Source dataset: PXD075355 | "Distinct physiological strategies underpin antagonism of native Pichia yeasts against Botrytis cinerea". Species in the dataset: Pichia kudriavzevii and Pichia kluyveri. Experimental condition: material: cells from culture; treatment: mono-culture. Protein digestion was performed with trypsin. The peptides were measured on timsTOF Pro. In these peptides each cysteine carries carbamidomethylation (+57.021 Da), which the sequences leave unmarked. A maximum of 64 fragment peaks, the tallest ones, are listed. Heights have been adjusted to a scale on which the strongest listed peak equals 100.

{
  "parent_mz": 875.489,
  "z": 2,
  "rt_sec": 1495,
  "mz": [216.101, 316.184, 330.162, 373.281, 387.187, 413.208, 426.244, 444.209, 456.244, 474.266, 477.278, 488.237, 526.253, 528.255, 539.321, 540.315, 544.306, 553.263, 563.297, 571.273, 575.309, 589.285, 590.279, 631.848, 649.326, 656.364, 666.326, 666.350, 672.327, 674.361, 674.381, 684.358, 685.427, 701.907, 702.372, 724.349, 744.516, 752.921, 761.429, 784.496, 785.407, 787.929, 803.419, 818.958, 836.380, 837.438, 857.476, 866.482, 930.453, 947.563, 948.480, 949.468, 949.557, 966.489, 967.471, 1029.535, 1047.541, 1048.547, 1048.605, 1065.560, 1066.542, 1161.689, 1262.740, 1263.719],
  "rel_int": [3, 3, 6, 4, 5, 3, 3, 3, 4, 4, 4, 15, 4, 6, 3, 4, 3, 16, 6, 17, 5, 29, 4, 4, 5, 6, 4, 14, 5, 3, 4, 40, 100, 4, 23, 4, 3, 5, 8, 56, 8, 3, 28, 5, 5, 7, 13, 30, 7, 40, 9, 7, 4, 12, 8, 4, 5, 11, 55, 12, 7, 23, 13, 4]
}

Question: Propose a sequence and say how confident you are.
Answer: LDTGTTLTYVPTNLLK
Match confidence: very strong

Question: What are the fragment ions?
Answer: y3+ = 373.281; y6+ = 685.427; y7+ = 784.496; y8+ = 947.563; y9+ = 1048.605; y10+ = 1161.689; y11+ = 1262.740; y14++ = 761.429; y15++ = 818.958; b3+ = 330.162; b4+ = 387.187; b5+ = 488.237; b6+ = 589.285; b7+ = 702.372; b8+ = 803.419; b9+ = 966.489; b10+ = 1065.560; y13-H2O++ = 701.907; y14-NH3++ = 752.921; b6-H2O+ = 571.273; b7-H2O+ = 684.358; b8-H2O+ = 785.407; b9-H2O+ = 948.480; b10-H2O+ = 1047.541; parent-H2O++ = 866.482; int TN = 216.101; int PTNLL = 539.321

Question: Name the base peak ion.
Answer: At m/z 685.427: y6+, corresponding to the last 6 residues (PTNLLK), charge 1+.

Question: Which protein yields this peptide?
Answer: candidapepsin (JL09_g3681, A0A099NYR4, Pichia kudriavzevii), residues 338 to 353 (other genes whose proteins hold it: 1).

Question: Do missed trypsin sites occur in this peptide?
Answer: None present.